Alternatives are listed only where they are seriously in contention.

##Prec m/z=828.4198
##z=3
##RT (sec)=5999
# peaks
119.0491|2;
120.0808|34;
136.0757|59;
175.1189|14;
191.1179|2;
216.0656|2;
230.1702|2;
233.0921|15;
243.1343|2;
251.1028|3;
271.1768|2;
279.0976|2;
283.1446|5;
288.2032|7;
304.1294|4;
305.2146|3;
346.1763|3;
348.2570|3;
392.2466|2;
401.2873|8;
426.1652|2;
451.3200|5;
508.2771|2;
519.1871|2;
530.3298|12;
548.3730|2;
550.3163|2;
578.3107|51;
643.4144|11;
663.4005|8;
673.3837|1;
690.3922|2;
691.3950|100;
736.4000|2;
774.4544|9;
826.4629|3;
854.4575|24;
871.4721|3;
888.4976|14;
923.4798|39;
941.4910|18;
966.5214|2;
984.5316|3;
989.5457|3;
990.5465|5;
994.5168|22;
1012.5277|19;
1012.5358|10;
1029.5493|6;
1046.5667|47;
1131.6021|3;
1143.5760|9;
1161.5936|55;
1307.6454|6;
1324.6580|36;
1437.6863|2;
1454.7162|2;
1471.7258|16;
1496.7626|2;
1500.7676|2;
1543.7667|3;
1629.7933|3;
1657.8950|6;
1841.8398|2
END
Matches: {"[+304.2071]-SDAIYSAFYDGTNMIEIIR": 0.99}
Mods: a TMTpro tag on the N-terminus
Molecular formula: C105[13C]7H172N24[15N]2O35S
Monoisotopic mass: 2482.2375 Da
Backbone bonds with an ion: 17 of 18
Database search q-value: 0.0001
Order taken from the database: D2-A3
Ion assignments: 175.1189 -> y1 +R, 288.2032 -> y2 +I, 401.2873 -> y3 +I, 530.3298 -> y4 +E, 643.4144 -> y5 +I, 774.4544 -> y6 +M, 888.4976 -> y7 +N, 989.5457 -> y8 +T, 1046.5667 -> y9 +G, 1161.5936 -> y10 +D, 1324.6580 -> y11 +Y, 1471.7258 -> y12 +F, 1629.7933 -> y14 +SA, 392.2466 -> b1 +[+304.2071]-S, 578.3107 -> b3 +DA, 691.3950 -> b4 +I, 854.4575 -> b5 +Y, 941.4910 -> b6 +S, 1012.5277 -> b7 +A, 1437.6863 -> b10 +FYD, 271.1768 -> y2-NH3, 871.4721 -> y7-NH3, 1029.5493 -> y9-NH3, 1143.5760 -> y10-H2O, 673.3837 -> b4-H2O, 923.4798 -> b6-H2O, 994.5168 -> b7-H2O, 550.3163 -> a3, 663.4005 -> a4, 826.4629 -> a5, 984.5316 -> a7, 233.0921 -> internal YS-H2O, 243.1343 -> internal IE, 251.1028 -> internal YS, 279.0976 -> internal YD, 426.1652 -> internal FYD, 120.0808 -> imm F, 136.0757 -> imm Y, 305.2146 -> intact tag

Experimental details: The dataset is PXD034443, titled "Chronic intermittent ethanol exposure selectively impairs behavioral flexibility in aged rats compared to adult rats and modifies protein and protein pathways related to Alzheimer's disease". Derived from Rattus norvegicus. The digestion used trypsin. Spectra from Q Exactive HF.